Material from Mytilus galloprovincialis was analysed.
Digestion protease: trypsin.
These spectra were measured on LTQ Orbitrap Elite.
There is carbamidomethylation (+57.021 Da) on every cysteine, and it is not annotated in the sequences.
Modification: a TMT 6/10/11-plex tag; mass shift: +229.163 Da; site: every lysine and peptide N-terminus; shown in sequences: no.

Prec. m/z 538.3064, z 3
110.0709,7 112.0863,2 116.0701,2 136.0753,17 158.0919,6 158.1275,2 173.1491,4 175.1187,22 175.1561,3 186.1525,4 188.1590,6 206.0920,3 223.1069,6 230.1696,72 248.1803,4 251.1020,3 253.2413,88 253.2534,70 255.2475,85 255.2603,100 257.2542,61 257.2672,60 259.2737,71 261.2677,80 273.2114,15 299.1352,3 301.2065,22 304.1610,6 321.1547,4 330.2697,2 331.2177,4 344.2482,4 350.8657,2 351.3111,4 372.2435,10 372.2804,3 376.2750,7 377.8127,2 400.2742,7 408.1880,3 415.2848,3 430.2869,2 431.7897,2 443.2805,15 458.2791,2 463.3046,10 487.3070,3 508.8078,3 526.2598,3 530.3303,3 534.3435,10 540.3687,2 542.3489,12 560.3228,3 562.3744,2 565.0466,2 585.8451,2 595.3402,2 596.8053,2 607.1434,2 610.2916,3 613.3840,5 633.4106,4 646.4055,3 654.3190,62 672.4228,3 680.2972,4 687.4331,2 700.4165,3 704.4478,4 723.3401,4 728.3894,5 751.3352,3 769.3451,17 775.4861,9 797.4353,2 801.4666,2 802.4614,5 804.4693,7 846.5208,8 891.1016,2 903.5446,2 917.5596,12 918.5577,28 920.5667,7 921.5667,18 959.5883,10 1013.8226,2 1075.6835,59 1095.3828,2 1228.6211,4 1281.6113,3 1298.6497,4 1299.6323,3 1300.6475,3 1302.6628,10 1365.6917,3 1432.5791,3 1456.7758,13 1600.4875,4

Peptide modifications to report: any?
None to report.

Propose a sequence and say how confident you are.
AVSKDGATSYR
Confidence: almost certain
Lower-ranked matches: none

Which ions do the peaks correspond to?
immonium R-NH3 = 112.0863, immonium Y = 136.0753, y1-NH3 = 158.0919, y1 = 175.1187, tag ion = 230.1696, a1 = 273.2114, b1 = 301.2065, y2-NH3 = 321.1547, a2 = 372.2804, b2 = 400.2742, y3-NH3 = 408.1880, b3 = 487.3070, b6++ = 508.8078, y4 = 526.2598, b8-H2O++ = 585.8451, y6 = 654.3190, y7-H2O = 751.3352, y7 = 769.3451, b5 = 959.5883

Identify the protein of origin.
ZP domain-containing protein (MGAL_10B089244, A0A8B6GJD2), residues 229 to 239.

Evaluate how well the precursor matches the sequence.
Against the calculated m/z of 538.3068, the error is -0.8 ppm.

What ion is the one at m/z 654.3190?
At m/z 654.3190 the ion is y6, which denotes the last 6 residues (GATSYR), charge 1+.